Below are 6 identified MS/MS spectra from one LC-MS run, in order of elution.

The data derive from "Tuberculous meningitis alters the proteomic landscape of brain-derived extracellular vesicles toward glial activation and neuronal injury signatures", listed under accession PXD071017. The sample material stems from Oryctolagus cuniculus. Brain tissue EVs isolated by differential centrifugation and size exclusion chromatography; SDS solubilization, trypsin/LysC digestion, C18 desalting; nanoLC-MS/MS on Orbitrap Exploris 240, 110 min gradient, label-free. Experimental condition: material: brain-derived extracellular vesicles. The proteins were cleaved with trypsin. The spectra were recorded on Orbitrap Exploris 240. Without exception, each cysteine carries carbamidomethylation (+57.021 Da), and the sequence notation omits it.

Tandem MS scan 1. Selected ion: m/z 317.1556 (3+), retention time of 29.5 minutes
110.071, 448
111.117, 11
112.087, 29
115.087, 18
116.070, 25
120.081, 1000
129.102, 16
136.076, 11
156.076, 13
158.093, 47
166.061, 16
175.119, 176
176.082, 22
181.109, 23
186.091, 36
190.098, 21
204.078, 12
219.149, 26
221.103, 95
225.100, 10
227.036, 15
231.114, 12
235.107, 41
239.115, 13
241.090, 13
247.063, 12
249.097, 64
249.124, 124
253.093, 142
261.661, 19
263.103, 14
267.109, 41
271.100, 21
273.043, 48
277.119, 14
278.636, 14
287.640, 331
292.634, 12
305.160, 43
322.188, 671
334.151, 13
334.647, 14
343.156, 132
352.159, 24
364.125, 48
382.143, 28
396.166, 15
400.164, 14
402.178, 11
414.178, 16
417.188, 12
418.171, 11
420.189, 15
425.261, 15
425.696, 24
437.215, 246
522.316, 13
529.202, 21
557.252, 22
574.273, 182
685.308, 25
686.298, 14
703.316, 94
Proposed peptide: VFEHDFR - very strong
Mods: none; Neutral mass: 948.445 Da
Fragment matches:
  175.119 y1
  322.188 y2
  437.215 y3
  574.273 y4
  287.640 y4++
  703.316 y5
  352.159 y5++
  425.696 y6++
  158.093 y1-NH3
  305.160 y2-NH3
  420.189 y3-NH3
  557.252 y4-NH3
  278.636 y4-H2O++
  685.308 y5-H2O
  343.156 y5-H2O++
  219.149 a2
  225.100 internal HD-CO
  235.107 internal DF-CO
  239.115 internal EH-CO
  249.097 internal EH-H2O
  249.124 internal FE-CO
  253.093 internal HD
  263.103 internal DF
  267.109 internal EH
  277.119 internal FE
  396.166 internal FEH-H2O
  400.164 internal HDF
  414.178 internal FEH
  529.202 internal FEHD
  110.071 immonium H
  112.087 immonium R-NH3
  120.081 immonium F

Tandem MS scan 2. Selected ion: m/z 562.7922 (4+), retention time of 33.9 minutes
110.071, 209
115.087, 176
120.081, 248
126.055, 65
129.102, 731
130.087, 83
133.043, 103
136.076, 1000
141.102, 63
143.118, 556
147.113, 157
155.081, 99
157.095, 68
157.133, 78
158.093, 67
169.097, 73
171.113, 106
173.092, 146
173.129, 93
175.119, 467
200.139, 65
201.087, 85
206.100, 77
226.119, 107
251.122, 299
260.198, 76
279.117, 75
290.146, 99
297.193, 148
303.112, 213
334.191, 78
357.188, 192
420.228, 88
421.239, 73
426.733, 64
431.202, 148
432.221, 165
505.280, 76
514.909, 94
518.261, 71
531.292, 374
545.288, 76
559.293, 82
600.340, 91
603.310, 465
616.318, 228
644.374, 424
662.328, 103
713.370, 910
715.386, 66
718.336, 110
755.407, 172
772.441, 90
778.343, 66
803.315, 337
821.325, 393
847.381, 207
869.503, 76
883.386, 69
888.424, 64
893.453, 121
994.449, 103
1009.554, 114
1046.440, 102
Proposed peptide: GLYDGPVHEATVPAKPGGGAQAR - strong
Mods: none; Neutral mass: 2247.140 Da
Fragment matches:
  175.119 y1
  559.293 y6
  616.318 y7
  713.370 y8
  357.188 y8++
  421.239 y9++
  1009.554 y11
  505.280 y11++
  171.113 b2
  158.093 y1-NH3
  893.453 b19-H2O++
  143.118 a2
  297.193 internal PAK
  110.071 immonium H
  136.076 immonium Y
Probably mixed in: MFEDPETTR, 2+, precursor 563.25. Ions: b2 279.117, y5 603.310, y6 718.336, y7 847.381, y8 994.449

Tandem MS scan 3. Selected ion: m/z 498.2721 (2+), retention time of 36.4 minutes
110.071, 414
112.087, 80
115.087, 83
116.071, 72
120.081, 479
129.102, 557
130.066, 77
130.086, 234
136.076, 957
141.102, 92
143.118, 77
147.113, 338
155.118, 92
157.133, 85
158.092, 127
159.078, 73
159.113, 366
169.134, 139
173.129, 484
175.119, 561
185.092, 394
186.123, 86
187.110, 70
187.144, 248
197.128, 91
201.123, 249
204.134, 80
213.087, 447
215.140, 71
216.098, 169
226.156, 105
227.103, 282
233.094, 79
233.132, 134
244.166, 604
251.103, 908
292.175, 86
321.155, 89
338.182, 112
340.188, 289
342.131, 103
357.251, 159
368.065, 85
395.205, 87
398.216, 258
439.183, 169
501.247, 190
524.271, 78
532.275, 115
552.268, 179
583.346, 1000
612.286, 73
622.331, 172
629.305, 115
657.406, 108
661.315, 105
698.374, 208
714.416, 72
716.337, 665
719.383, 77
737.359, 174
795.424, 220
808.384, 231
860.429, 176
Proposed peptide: LSPDPELPK - very strong
Mods: none; Neutral mass: 994.530 Da
Fragment matches:
  147.113 y1
  244.166 y2
  357.251 y3
  583.346 y5
  292.175 y5++
  698.374 y6
  795.424 y7
  398.216 y7++
  201.123 b2
  129.102 y1-H2O
  130.086 y1-NH3
  226.156 y2-H2O
  173.129 a2
  340.188 internal PEL
  342.131 internal DPE
  439.183 internal PDPE
  552.268 internal PDPEL

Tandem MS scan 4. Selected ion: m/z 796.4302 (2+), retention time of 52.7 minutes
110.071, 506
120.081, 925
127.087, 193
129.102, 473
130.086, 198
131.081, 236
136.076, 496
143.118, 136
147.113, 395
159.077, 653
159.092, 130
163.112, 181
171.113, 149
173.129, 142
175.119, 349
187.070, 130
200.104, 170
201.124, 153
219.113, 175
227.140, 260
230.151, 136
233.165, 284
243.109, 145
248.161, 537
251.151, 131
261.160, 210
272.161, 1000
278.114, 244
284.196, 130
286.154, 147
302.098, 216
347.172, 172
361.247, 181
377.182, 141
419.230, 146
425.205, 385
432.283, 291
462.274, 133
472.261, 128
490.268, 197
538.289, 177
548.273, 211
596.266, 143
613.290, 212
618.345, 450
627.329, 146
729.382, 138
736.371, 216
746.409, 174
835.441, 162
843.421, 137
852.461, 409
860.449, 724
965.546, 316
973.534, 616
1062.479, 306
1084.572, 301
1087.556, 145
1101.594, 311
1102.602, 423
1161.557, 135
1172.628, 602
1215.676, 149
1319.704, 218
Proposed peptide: GGYVLHIGTVYGSLR - strong
Mods: none; Neutral mass: 1590.846 Da
Fragment matches:
  175.119 y1
  852.461 y8
  965.546 y9
  1102.602 y10
  1215.676 y11
  278.114 b3
  377.182 b4
  490.268 b5
  627.329 b6
  835.441 y8-NH3
  472.261 b5-H2O
  462.274 a5
  110.071 immonium H
  136.076 immonium Y
Probably mixed in: SALFAQLNQGEAITK, 2+, precursor 795.93. Ions: y1 147.113, b2 159.077, y2 248.161, b3 272.161, y3 361.247, b4 419.230, y4 432.283, y6 618.345, y7 746.409, y8 860.449, y9 973.534, y10 1101.594, y11 1172.628, y12 1319.704

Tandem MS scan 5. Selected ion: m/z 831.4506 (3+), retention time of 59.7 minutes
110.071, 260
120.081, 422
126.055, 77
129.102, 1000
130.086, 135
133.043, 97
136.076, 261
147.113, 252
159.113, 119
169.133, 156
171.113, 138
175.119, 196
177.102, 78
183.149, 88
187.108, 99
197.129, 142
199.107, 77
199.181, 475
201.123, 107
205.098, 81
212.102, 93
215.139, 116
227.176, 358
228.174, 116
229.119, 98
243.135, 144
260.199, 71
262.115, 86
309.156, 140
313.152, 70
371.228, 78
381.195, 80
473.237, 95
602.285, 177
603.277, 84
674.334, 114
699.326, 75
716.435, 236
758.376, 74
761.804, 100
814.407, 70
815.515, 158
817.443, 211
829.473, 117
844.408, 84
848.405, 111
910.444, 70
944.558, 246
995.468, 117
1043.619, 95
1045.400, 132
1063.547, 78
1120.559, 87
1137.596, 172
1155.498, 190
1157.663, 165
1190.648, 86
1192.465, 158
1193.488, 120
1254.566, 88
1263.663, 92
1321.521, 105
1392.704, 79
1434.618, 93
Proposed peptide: VKPVFEEPPNPTNVEVSLQQLK - strong
Mods: none; Neutral mass: 2491.330 Da
Fragment matches:
  147.113 y1
  260.199 y2
  716.435 y6
  815.515 y7
  944.558 y8
  1043.619 y9
  1157.663 y10
  228.174 b2
  1137.596 b10
  129.102 y1-H2O
  130.086 y1-NH3
  371.228 y3-NH3
  1120.559 b10-NH3
  309.156 internal PPN
  313.152 internal NPT
  602.285 internal PVFEE
  120.081 immonium F

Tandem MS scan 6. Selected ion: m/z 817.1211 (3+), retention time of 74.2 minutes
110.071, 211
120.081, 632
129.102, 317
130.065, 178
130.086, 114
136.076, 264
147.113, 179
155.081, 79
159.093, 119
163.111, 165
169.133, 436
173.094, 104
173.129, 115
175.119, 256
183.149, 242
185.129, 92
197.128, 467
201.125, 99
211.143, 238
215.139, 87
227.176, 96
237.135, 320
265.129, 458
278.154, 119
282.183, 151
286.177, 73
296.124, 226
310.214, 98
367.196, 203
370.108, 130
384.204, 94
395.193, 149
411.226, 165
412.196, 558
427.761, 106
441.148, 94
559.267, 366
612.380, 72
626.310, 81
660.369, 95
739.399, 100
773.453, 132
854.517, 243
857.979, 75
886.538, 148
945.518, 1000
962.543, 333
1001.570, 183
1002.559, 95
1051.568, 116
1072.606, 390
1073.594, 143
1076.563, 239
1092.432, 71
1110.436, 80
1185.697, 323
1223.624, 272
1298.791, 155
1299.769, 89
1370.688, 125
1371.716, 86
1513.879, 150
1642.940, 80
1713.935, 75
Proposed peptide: ESPVIPLAESQLLADILEEVRK - very strong
Mods: none; Neutral mass: 2448.341 Da
Fragment matches:
  147.113 y1
  660.369 y5
  773.453 y6
  886.538 y7
  1001.570 y8
  1072.606 y9
  1185.697 y10
  1298.791 y11
  1513.879 y13
  1713.935 y15
  962.543 y17++
  129.102 y1-H2O
  130.086 y1-NH3
  296.124 b3-H2O
  395.193 b4-H2O
  282.183 internal PLA
  310.214 internal PVI
  411.226 internal PLAE